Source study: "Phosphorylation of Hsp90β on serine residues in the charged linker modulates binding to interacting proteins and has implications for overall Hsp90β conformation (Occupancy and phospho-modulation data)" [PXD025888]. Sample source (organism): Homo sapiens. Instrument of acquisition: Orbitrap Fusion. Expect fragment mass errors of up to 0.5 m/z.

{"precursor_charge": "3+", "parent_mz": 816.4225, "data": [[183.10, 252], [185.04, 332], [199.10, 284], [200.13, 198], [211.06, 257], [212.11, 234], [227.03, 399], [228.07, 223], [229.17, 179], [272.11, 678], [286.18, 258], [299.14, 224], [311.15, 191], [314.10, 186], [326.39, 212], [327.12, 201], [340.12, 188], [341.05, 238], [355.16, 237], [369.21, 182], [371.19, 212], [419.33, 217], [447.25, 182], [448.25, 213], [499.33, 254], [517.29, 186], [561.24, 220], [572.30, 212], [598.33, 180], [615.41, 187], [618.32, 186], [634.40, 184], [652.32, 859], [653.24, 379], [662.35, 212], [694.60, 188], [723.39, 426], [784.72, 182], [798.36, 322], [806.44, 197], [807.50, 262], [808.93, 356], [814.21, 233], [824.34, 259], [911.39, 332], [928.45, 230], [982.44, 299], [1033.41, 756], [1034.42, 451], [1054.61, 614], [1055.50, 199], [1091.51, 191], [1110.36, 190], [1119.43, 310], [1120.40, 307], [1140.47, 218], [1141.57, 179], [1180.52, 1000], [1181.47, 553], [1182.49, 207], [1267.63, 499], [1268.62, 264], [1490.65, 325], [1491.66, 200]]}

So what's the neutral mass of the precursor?
The expression (m/z − 1.00728) × 3 evaluates to 2446.246 Da.

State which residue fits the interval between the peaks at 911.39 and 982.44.
Gap of 71.05 observed, consistent with residue mass 71.04 for alanine (A).

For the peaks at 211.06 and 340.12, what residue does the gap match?
Observed difference: 129.06. Matching residue: glutamate (E). Residue mass: 129.04.

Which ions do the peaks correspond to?
185.04 [y(1)]; 272.11 [y(2)]; 652.32 [y(6)]; 723.39 [y(7)]; 824.34 [y(8)]; 911.39 [y(9)]; 982.44 [y(10)]; 1180.52 [y(12)]; 1490.65 [y(15)]; 814.21 [y(16)²⁺]; 1119.43 [y(22)²⁺]; 211.06 [b(2)]; 340.12 [b(3)]; 1267.63 [b(12)]; 634.40 [b(12)²⁺]; 369.21 [y(3)-H2O]; 806.44 [y(8)-H2O]; 183.10 [a(2)]; 327.12 [b(6)²⁺ or y(6)²⁺]; 1054.61 [y(21)²⁺ or b(10)]; 1181.47 [y(12) iso1]; 1268.62 [b(12) iso1]; 1491.66 [y(15) iso1]

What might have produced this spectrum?
IPEPESPAK[+8.0142]PNVPTASTAPPADSR[+10.0083]
Est. probability: 0.99
Other possibilities: -

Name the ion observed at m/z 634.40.
m/z 634.40, ion b(12)²⁺, the first 12 residues (IPEPESPAKPNV), charge 2+.

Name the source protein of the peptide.
Protein phosphatase 1 regulatory subunit 12C (PPP1R12C, Q9BZL4), residues 504 to 527.

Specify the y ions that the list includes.
y1, y2, y6, y7, y8, y9, y10, y12, y15, y16 and y22.

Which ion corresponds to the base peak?
Assignment for m/z 1180.52: y(12), i.e. the last 12 residues (PTASTAPPADSR), charge 1+.